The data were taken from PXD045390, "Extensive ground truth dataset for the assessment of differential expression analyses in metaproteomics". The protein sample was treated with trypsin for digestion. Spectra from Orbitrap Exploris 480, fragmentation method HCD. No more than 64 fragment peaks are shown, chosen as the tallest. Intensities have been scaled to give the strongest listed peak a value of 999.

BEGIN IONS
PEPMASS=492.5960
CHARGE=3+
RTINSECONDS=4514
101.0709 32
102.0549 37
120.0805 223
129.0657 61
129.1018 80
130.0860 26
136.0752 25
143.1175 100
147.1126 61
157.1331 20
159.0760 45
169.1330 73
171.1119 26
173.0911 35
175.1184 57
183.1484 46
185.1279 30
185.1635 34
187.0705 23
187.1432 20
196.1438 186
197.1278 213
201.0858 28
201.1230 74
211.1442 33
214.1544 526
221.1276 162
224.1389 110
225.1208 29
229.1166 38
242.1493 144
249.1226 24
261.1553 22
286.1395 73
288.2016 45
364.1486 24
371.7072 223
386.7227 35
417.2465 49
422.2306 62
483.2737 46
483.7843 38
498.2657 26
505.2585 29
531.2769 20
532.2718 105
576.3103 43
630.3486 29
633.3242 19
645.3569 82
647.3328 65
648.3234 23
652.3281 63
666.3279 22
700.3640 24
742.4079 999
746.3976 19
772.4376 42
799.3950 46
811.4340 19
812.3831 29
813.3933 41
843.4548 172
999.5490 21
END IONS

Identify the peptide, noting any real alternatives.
{"TFDIGVPVADGEKK": "near certain, 99%"}

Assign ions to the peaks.
102.0549: E immonium | 120.0805: F immonium | 129.1018: y1-H2O | 130.0860: y1-NH3 | 147.1126: y1 | 221.1276: a2 | 249.1226: b2 | 364.1486: b3 | 422.2306: y8++ | 633.3242: b6 | 647.3328: y6 | 746.3976: y7 | 811.4340: b8-H2O | 843.4548: y8 | 999.5490: y10
Apparently also in the isolation window: QIPLDELR, 2+, precursor 492.28. Ions: 175.1184: y1 | 242.1493: b2 | 288.2016: y2 | 417.2465: y3 | 532.2718: y4 | 645.3569: y5 | 742.4079: y6